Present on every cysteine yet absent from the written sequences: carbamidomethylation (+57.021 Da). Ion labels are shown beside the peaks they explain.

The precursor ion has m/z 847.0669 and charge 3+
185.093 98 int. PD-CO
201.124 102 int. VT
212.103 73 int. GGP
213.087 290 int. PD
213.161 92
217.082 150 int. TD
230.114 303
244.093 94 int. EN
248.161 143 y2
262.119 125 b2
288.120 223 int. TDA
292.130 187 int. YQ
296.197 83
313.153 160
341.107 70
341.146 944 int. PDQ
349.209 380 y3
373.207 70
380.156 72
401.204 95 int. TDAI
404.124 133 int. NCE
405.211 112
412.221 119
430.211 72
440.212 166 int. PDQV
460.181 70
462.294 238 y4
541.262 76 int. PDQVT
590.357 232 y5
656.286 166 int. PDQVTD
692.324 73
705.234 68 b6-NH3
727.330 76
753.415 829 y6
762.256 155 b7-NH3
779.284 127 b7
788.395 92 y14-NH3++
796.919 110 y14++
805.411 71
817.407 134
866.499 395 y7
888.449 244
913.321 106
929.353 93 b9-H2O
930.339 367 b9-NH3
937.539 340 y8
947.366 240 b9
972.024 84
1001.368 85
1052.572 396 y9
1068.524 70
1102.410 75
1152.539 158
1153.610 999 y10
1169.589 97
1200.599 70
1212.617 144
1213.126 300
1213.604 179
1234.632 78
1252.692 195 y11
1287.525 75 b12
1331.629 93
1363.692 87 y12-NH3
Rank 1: FNCENGGPAPDQVTDAIYQITTK 0.99
Modifications: only the fixed ones
Chemical formula: C109H167N29O39S
Monoisotopic mass: 2538.1697 Da
Error: +3.6 ppm
Matched intensity: 72%
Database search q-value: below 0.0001
Observed mass: 2538.179 Da

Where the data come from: The protease here was trypsin. MS2 fragmentation method: HCD.